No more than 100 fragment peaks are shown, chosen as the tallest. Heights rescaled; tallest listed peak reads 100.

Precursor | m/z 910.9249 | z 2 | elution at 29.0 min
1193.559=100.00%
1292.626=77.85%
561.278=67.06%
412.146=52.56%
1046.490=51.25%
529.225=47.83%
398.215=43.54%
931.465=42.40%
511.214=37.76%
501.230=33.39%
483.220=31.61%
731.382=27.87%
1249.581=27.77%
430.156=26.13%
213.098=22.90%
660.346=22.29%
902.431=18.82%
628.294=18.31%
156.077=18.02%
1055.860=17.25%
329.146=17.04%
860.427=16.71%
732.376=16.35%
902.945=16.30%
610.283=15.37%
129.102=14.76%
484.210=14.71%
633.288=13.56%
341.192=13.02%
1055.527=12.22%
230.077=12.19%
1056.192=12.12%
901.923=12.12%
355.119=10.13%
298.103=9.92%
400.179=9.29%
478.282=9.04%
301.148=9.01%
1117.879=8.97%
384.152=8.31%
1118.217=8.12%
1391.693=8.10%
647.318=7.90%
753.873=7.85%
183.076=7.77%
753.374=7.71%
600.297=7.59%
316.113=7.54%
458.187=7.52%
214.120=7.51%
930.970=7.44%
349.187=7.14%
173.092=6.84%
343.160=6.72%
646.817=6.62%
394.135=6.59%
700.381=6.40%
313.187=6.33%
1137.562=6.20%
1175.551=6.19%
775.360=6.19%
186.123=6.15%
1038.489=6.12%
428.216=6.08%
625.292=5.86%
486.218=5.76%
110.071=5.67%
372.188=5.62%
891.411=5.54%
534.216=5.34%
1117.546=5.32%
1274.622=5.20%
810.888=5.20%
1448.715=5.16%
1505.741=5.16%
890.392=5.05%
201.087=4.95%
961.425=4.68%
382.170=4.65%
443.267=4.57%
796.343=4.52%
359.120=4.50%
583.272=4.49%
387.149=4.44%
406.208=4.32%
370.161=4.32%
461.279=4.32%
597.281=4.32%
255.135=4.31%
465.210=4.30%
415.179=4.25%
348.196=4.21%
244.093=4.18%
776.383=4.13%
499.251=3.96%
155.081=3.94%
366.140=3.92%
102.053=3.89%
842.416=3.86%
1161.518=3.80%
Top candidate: EADGGVVFDAEAVYGKGH (99%)
Elemental formula: C80H117N21O28 | Theoretical neutral mass: 1819.8377 Da | Share of listed intensity explained: 71% | Cleavages seen: 16 of 17 | Source protein: Phosphoribosyl-AMP cyclohydrolase (hisI, B2UPH1) | Position in protein: 146-163 | Precursor neutral mass: 1819.835 Da | Order not shown by the fragments: E1-A2
Marked peaks:
mz,ion
1193.559,y(11)
1292.626,y(12)
561.278,y(5)
412.146,b(5)-H2O
1046.490,y(10)
529.225,b(6)
398.215,y(4)
931.465,y(9)
511.214,b(6)-H2O
501.230,a(6)
731.382,y(7)
430.156,b(5)
213.098,y(2)
660.346,y(6)
902.431,precursor-H2O^2 M+1
628.294,b(7)
156.077,y(1)
329.146,internal DGGV
860.427,y(8)
610.283,b(7)-H2O
341.192,y(3)
230.077,internal DGG
901.923,precursor-H2O^2
298.103,b(3)-H2O
1391.693,y(13)
647.318,y(12)^2 M+1
753.873,y(15)^2 M+1
183.076,b(2)-H2O
753.374,y(15)^2
600.297,a(7)
316.113,b(3)
214.120,internal GGV
349.187,internal YGK
173.092,a(2)
646.817,y(12)^2
313.187,internal GGVV
1175.551,y(11)-H2O
775.360,b(8)
186.123,internal GK
110.071,imm(H)
1274.622,y(12)-H2O
810.888,y(16)^2
1448.715,y(14)
1505.741,y(15)
890.392,b(9)
201.087,b(2)
961.425,b(10)
387.149,internal DAEA
406.208,internal YGKG
597.281,y(11)^2
244.093,internal ADG
102.053,a(1)
842.416,y(8)-H2O

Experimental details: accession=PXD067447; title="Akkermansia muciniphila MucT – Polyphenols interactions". Sample origin: Akkermansia muciniphila ATCC BAA-835. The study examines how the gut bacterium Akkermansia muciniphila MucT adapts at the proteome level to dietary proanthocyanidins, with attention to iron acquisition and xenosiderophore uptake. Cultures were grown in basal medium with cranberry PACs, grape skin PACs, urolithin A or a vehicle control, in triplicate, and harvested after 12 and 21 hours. Conditions of this sample: strain: MucT (ATCC BAA-835); material: cells; medium: basal medium; treatment: vehicle control; time: 12 h. Digest: trypsin. Instrument: Orbitrap Exploris 480; fragmentation: HCD.